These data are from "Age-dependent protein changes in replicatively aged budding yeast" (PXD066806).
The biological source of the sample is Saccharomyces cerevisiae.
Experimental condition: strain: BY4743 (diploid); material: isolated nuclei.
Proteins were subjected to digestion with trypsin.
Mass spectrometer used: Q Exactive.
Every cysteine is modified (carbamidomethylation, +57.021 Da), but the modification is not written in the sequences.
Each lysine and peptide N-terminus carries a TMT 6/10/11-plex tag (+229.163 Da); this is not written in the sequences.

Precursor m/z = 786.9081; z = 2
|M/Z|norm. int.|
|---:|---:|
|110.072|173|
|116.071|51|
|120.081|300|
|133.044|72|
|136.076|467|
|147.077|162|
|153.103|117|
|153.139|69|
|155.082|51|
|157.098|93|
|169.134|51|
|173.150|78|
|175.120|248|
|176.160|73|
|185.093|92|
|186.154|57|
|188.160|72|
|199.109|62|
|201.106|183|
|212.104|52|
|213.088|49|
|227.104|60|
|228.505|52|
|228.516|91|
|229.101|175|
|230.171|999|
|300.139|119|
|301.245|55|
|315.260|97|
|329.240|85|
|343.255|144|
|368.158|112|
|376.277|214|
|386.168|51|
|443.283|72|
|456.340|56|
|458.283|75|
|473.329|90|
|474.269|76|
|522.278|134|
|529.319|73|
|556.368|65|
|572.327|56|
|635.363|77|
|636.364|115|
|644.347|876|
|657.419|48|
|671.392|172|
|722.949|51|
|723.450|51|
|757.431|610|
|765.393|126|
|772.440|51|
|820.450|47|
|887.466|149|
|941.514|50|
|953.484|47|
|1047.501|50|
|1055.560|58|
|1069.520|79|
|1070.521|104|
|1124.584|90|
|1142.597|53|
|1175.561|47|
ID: LADDIPSNSPMAI
Conf.: 99%
Formula: C65[13C]4H114N15[15N]O23S | Error: -3.3 ppm | Share of listed intensity explained: 38% | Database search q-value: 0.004 | From protein: Hexokinase-1 (HXK1, P04806) | Protein positions: 254-266 | Taxon: Saccharomyces cerevisiae | Order taken from the database: A2-D3, P6-S7, P10-I13
Peaks accounted for:
intact tag 230.171
internal PMA 300.139
a_1 315.260
b_1 343.255
internal PSNS 386.168
b_3 529.319
b_4 644.347
b_5 757.431
b_7 941.514
b_8 1055.560
b_9-H2O 1124.584
b_9 1142.597